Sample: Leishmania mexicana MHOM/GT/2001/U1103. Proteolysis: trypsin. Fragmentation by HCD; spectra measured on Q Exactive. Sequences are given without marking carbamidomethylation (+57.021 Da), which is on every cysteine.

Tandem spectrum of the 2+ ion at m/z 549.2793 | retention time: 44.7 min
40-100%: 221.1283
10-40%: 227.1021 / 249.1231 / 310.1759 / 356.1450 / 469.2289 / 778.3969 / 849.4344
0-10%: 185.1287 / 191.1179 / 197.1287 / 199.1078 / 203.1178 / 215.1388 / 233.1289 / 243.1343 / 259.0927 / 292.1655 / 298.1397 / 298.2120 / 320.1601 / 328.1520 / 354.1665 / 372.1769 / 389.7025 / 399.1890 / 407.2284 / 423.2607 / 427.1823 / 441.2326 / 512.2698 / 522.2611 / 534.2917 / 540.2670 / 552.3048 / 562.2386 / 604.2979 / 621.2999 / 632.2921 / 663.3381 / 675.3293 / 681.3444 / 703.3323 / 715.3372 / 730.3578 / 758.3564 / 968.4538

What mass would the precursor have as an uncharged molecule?
Multiplying (m/z − 1.00728) by 2 gives a neutral mass of 1096.544 Da.

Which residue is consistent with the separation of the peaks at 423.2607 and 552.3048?
With a residue mass of 129.0426, glutamate (E) matches the gap of 129.0441.

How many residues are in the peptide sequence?
It has 9 residues.

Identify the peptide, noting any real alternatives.
1) TFAPEELYK (very strong, 99%)

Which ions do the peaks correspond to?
{"PE-CO internal": 199.1078, "EL-CO internal": 215.1388, "a2": 221.1283, "PE internal": 227.1021, "EL internal": 243.1343, "b2": 249.1231, "EE internal": 259.0927, "a3": 292.1655, "APE internal": 298.1397, "y2": 310.1759, "b3": 320.1601, "EEL-H2O internal": 354.1665, "PEE internal": 356.1450, "EEL internal": 372.1769, "y6++": 389.7025, "y3": 423.2607, "APEE internal": 427.1823, "PEEL internal": 469.2289, "y4-H2O": 534.2917, "y4": 552.3048, "PEELY internal": 632.2921, "y5-H2O": 663.3381, "y5": 681.3444, "y6": 778.3969, "y7": 849.4344}